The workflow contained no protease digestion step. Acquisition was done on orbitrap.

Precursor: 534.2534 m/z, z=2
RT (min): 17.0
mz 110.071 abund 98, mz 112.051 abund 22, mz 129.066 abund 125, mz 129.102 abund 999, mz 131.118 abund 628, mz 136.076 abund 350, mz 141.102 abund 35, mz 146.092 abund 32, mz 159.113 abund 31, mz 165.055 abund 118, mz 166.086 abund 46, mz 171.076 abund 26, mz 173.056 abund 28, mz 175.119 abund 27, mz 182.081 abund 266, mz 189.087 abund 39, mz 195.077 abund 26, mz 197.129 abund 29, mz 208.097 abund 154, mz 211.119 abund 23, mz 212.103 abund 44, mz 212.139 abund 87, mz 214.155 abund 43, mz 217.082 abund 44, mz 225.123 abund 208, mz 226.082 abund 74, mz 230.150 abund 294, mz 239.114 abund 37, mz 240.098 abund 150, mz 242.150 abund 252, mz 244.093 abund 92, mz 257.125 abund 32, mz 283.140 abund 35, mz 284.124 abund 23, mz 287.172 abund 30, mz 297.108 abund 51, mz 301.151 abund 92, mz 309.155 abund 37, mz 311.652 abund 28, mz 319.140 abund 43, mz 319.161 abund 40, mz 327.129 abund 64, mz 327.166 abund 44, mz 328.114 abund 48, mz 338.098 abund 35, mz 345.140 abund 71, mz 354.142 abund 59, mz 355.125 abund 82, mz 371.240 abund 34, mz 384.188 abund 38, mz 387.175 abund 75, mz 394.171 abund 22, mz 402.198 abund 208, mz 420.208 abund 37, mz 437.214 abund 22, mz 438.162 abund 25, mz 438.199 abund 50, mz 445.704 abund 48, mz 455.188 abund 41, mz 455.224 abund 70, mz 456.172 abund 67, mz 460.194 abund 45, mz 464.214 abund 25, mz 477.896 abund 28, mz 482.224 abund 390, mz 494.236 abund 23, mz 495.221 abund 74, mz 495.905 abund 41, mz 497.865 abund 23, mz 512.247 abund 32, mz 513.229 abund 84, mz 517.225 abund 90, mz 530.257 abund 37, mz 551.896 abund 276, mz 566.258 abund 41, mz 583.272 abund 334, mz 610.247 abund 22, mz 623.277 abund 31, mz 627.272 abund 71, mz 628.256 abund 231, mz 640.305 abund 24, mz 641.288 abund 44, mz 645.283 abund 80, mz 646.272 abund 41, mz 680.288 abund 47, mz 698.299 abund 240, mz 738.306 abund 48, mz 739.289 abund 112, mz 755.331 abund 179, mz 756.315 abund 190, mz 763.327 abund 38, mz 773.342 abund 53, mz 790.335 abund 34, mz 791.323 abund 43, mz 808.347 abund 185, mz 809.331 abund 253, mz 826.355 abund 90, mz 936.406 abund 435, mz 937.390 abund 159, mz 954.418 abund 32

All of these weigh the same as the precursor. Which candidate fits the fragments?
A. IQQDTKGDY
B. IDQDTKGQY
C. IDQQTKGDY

A fits best. Number of matched b and y ions: 8 for A, 2 for B and 5 for C.

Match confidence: near certain, 99%
Assignments:
  136.076 Y immonium
  182.081 y(1)
  214.155 a(2)
  225.123 b(2)-NH3
  242.150 b(2)
  287.172 int(TKG)
  297.108 y(2)
  301.151 int(KGD)
  327.129 int(QDT-H2O)
  345.140 int(QDT)
  402.198 int(DTKG)
  464.214 y(4)-H2O
  482.224 y(4)
  583.272 y(5)
  680.288 y(6)-H2O
  698.299 y(6)
  808.347 y(7)-H2O
  809.331 y(7)-NH3
  826.355 y(7)
  936.406 y(8)-H2O
  937.390 y(8)-NH3
  954.418 y(8)